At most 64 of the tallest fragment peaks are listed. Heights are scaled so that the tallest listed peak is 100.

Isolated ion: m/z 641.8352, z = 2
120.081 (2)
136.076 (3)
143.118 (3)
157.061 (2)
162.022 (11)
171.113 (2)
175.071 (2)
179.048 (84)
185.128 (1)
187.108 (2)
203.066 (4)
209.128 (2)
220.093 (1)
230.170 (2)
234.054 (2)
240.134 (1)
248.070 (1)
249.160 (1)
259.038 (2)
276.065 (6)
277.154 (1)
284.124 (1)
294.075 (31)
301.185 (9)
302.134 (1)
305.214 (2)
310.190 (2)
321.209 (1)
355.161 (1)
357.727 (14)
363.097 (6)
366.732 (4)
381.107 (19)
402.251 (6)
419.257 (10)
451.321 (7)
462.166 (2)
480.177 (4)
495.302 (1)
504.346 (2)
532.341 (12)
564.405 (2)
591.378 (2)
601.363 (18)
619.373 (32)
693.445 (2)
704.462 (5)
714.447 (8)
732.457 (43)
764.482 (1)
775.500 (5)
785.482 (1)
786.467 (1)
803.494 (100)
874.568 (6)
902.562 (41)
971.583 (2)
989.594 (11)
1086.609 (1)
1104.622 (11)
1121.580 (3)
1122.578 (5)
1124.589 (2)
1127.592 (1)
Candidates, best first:
1. [TMTpro]-NLSLAVSDC[Carbamidomethyl] (0.99)
Modifications: a TMTpro tag on the N-terminus and carbamidomethylation on C9
Matched intensity: 84%
Cleavages seen: 8 of 8
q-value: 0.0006
Protein's organism: Mus musculus
Neutral mass: 1281.656 Da
Specificity: one end was not made by the enzyme
Residues whose order the peaks leave open: none
Ion assignments:
179.048 y1
294.075 y2
381.107 y3
480.177 y4
419.257 b1
532.341 b2
619.373 b3
732.457 b4
803.494 b5
902.562 b6
989.594 b7
1104.622 b8
276.065 y2-18
363.097 y3-18
462.166 y4-18
601.363 b3-18
714.447 b4-18
785.482 b5-18
786.467 b5-17
971.583 b7-18
1086.609 b8-18
504.346 a2
591.378 a3
704.462 a4
775.500 a5
874.568 a6
143.118 internal AV-28
171.113 internal AV
175.071 internal SD-28
185.128 internal LA
187.108 internal VS
203.066 internal SD
284.124 internal VSD-18
302.134 internal VSD
305.214 cleaved tag

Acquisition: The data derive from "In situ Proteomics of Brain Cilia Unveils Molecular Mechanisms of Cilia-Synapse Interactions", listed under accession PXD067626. Biological source: Mus musculus. The sample: extract: streptavidin-enriched biotinylated proteins; fraction: fraction 4. Proteolytic enzyme: trypsin. Fragmentation: HCD.